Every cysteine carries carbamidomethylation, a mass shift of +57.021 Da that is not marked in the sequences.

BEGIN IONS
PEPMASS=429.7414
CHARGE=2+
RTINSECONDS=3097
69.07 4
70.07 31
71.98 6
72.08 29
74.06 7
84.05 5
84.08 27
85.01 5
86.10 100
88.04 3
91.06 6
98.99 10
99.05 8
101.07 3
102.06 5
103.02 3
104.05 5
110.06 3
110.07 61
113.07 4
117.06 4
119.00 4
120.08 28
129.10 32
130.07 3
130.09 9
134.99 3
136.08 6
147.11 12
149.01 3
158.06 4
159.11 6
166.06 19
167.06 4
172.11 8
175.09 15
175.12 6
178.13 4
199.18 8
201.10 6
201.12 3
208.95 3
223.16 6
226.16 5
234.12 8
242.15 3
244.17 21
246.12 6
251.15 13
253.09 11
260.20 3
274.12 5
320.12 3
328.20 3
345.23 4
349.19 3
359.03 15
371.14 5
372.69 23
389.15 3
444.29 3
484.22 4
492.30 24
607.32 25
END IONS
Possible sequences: unassigned
Precursor neutral mass: 857.468 Da

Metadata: Species in the dataset: Candidatus Kuenenia stuttgartensis and Candidatus Brocadia sapporoensis. The sample: material: enrichment culture biomass. Enzymatic digestion was performed using trypsin. Setup: Q Exactive, HCD.